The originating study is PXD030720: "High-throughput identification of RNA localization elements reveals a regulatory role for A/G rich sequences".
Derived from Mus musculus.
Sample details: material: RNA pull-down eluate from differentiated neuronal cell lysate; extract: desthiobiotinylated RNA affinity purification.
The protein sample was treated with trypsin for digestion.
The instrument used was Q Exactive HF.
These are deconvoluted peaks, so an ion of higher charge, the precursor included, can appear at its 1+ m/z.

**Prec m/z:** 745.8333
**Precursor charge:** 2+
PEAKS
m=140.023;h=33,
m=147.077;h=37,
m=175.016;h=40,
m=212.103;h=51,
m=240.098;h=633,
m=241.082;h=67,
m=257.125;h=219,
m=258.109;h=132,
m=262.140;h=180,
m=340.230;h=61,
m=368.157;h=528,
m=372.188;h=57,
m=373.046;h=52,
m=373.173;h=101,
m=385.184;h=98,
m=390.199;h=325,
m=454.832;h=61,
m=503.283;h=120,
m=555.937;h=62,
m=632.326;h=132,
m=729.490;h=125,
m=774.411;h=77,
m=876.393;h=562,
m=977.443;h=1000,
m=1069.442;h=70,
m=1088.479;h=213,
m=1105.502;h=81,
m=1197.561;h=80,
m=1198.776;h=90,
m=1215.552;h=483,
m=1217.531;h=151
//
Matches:
* EQQQTEDELQDK (firm, 99%)
Formula: C59H95N17O28 | Mass error: -0.8 ppm | Bond coverage: 8 of 11 | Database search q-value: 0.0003 | From protein: Beta-casein (CSN2, P02666) | Location: 52-63 | Measured neutral mass: 1489.652 Da | Peptide ends: one end was not made by the enzyme
Matched peaks:
240.098	b_2-18
241.082	b_2-17
257.125	int(QQ)
258.109	b_2
262.140	y_2
368.157	b_3-18
372.188	y_3-18
373.173	y_3-17
385.184	int(QQQ)
390.199	y_3
503.283	y_4
632.326	y_5
876.393	y_7
977.443	y_8
1088.479	y_9-17
1105.502	y_9
1215.552	y_10-18